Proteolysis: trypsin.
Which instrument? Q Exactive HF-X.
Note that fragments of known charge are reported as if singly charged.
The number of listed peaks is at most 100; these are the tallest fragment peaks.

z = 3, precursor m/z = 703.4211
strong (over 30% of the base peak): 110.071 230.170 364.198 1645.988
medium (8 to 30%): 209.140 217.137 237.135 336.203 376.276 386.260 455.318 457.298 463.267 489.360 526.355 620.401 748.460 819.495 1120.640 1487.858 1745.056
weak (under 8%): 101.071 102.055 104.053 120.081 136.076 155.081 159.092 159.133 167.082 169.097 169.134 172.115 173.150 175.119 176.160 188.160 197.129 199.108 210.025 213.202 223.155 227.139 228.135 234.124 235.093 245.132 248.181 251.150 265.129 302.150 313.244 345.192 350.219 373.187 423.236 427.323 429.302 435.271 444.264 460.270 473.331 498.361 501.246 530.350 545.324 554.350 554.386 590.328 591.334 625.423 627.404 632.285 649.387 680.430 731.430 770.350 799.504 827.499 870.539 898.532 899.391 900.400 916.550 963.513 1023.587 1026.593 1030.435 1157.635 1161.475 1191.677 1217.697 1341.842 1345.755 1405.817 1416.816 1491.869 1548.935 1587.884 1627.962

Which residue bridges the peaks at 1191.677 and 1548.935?
They sit 357.258 apart, and that matches lysine (K) with a TMT 6/10/11-plex tag (residue mass 357.258).

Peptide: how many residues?
The peptide is 15 residues long.

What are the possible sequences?
[Acetyl]-ALHVPK[TMT6plex]APGFAQMLK[TMT6plex]
P(correct): 0.99
Could also be: none close

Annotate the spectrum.
101.071 -> imm Q | 104.053 -> imm M | 110.071 -> imm H | 120.081 -> imm F | 155.081 -> int. PG | 169.097 -> int. AP | 169.134 -> int. VP-CO | 197.129 -> int. VP | 209.140 -> int. HV-CO | 217.137 -> int. ML-CO | 223.155 -> int. LH-CO | 227.139 -> b2 | 230.170 -> cleaved tag | 237.135 -> int. HV | 245.132 -> int. ML | 251.150 -> int. LH | 302.150 -> int. PGF | 336.203 -> a3 | 350.219 -> int. LHV | 364.198 -> b3 | 373.187 -> int. APGF | 376.276 -> y1 | 427.323 -> int. PK[TMT6plex]-CO | 429.302 -> int. K[TMT6plex]A | 435.271 -> a4 | 455.318 -> int. PK[TMT6plex] | 463.267 -> b4 | 489.360 -> y2 | 501.246 -> int. PGFAQ | 526.355 -> int. PK[TMT6plex]A | 554.386 -> int. VPK[TMT6plex] | 620.401 -> y3 | 625.423 -> int. VPK[TMT6plex]A | 632.285 -> int. PGFAQM | 680.430 -> int. PK[TMT6plex]APG | 731.430 -> y4-NH3 | 748.460 -> y4 | 819.495 -> y5 | 827.499 -> int. PK[TMT6plex]APGF | 1023.587 -> y7 | 1120.640 -> y8 | 1191.677 -> y9 | 1548.935 -> y10 | 1645.988 -> y11 | 1745.056 -> y12

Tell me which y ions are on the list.
y1, y2, y3, y4, y5, y7, y8, y9, y10, y11 and y12.

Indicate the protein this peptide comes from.
T-complex protein 1 subunit theta (CCT8, P50990), residues 2 to 16.

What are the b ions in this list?
b2, b3 and b4.